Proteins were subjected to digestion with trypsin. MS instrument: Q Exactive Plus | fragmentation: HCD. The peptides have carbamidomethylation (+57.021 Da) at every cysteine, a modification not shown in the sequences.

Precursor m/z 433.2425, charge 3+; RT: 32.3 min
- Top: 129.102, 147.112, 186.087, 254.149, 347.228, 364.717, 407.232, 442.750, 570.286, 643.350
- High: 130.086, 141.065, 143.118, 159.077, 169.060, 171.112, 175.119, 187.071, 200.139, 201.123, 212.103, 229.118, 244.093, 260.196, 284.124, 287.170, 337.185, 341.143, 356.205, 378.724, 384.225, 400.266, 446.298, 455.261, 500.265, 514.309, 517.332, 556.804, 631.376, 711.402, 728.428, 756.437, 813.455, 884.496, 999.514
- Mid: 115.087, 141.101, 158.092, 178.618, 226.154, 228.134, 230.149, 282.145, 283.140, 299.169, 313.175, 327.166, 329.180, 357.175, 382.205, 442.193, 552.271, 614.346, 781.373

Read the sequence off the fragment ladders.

The neutral mass is 1296.706 Da for the 3+ precursor at m/z 433.2425.

y ladder (C-terminus first), start = water + proton (19.018):
y1 147.112: +128.094 = K
y2 260.196: +113.084 = L/I
y3 347.228: +87.032 = S
y4 446.298: +99.070 = V
y5 517.332: +71.034 = A
y6 631.376: +114.044 = N
y7 728.428: +97.052 = P
Step from the final y ion to the whole peptide (MH+): 569.28 = a gap that this step does not resolve

Reading from the N-terminal end, the b series starts at a proton (1.007):
b2 230.149: +229.142 = a gap consistent with K + T
b3 287.170: +57.021 = G
b4 384.225: +97.055 = P
b5 455.261: +71.036 = A
b6 570.286: +115.025 = D

These singly charged ions give only part of the sequence: (229.142 Da)GPADPNAVSLK. Each L may be isoleucine.

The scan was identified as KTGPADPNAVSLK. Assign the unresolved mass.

KT accounts for the 229.142 gap (calc. 229.143).
The peptide's calculated mass is 1296.704 Da.

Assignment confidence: confident, 99%
Fragment ions: y1-H2O (129.102) | y1-NH3 (130.086) | y1 (147.112) | b5^2 (228.134) | b2 (230.149) | y2 (260.196) | int. PNA (283.140) | int. PAD (284.124) | b3 (287.170) | int. TGPA (327.166) | int. GPAD (341.143) | y3 (347.228) | y7-NH3^2 (356.205) | y7^2 (364.717) | int. PNAV (382.205) | b4 (384.225) | y4 (446.298) | b5 (455.261) | y5 (517.332) | b6-H2O (552.271) | b6 (570.286) | y6-NH3 (614.346) | y6 (631.376) | y7-NH3 (711.402) | y7 (728.428)
Apparently also in the isolation window: ANIDAGIENPKR (3+, m/z 433.23): y1 (175.119) | b2 (186.087) | b3 (299.169) | y3 (400.266) | y4 (514.309) | y5 (643.350) | y6 (756.437) | y7 (813.455) | y8 (884.496) | y9 (999.514)